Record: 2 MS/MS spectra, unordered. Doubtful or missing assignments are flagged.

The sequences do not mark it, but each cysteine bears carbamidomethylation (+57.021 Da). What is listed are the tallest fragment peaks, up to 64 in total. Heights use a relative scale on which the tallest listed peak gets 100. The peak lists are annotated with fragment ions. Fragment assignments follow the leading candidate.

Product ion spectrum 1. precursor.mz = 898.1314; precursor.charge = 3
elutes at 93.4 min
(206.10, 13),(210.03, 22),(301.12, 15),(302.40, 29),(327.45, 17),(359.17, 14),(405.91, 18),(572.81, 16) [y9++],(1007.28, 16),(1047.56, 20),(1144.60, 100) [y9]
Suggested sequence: LLTCIEPPQPRQDVLNWLNEEK 60%
Observed mass: 2691.372 Da

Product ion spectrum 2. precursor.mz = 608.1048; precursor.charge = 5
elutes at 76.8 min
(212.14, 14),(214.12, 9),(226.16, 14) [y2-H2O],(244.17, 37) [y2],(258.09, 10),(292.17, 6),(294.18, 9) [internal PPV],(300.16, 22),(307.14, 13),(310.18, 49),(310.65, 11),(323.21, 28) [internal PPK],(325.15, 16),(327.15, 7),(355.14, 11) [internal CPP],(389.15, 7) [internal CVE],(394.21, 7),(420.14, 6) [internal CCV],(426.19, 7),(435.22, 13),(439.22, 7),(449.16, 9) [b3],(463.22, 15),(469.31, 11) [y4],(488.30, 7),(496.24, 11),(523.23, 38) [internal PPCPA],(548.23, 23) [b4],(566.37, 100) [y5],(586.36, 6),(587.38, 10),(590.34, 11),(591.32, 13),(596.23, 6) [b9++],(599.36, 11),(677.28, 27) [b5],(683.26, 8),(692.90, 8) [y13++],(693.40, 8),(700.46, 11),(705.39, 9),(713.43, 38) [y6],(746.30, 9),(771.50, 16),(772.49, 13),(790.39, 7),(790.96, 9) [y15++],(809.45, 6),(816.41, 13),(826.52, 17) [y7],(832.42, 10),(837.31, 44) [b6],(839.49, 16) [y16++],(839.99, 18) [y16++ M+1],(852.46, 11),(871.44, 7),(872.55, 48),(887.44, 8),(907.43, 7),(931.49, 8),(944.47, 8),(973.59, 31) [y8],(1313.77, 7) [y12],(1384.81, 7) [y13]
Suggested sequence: KCCVECPPCPAPPVAGPSVFLFPPKPK 99%
Formula: C138H214N34O35S4 | Calculated mass: 3035.4894 Da | Share of listed intensity explained: 52% | Observed mass: 3035.488 Da

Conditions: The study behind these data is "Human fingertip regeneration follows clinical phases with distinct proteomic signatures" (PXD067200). Biological source: Homo sapiens. The digestion used trypsin. The mass spectrometer was Q Exactive HF.